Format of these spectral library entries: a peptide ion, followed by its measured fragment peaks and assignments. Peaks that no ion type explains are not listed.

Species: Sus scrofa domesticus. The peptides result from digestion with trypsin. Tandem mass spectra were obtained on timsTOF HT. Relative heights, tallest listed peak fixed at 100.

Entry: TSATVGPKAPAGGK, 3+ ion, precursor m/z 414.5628
243.1430: 3% y3-H2O
391.7250: 13% y9^2+
429.2430: 41% y5
441.2580: 6% y10^2+
482.2750: 8% b11-H2O^2+
500.2810: 38% y6
628.3820: 14% y7
725.4280: 39% y8
782.4550: 71% y9
982.5600: 55% y11
1035.6050: 16% y12-H2O
1053.6021: 57% y12
1140.6360: 100% y13
Reliability: 99%